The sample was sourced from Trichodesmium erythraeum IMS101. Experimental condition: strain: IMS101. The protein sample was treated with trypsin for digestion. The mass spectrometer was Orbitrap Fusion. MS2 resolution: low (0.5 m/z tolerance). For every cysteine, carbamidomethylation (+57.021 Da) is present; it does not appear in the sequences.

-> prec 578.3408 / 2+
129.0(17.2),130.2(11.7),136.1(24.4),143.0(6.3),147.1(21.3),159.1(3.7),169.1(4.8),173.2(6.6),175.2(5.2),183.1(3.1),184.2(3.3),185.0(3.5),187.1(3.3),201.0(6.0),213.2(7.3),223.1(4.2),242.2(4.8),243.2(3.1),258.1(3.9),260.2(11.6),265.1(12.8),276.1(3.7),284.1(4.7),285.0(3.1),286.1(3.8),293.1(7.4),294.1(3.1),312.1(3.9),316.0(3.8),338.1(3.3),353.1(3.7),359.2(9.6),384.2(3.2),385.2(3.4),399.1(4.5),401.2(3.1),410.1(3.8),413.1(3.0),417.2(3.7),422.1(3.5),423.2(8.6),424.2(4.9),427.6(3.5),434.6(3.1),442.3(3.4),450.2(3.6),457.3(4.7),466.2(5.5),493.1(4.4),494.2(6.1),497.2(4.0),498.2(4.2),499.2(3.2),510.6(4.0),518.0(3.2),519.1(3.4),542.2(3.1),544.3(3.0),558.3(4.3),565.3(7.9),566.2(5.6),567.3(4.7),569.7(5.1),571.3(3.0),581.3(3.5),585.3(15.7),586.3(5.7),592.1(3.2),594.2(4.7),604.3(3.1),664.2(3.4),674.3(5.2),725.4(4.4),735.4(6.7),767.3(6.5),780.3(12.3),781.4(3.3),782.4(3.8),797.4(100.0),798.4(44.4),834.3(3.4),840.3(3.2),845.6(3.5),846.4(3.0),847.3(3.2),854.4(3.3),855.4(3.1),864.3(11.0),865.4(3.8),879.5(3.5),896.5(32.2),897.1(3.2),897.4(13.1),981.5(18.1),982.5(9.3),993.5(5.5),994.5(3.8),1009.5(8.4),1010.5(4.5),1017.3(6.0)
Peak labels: y1 = 147.1 | y2 = 260.2 | y3 = 359.2 | y5 = 571.3 | b3 = 385.2 | b4 = 498.2 | b5 = 585.3 | b7 = 797.4 | b8 = 896.5 | b9 = 1009.5 | y2-H2O = 242.2 | b7-NH3 = 780.3 | b8-NH3 = 879.5 | a1 or y1-H2O = 129.0 | y9-H2O or a9 = 981.5 | b5 M+1 = 586.3 | b7-NH3 M+1 = 781.4 | b7 M+1 = 798.4 | b9 M+1 = 1010.5
First choice: RVEISPDVLK - firm
Modifications: none
Mass error: +1.0 ppm
Explained intensity: 45%
Bonds covered: 6 of 9
Taxon: Trichodesmium erythraeum
Observed mass: 1154.667 Da
Stretches of unproven order: R1-E3, P6-D7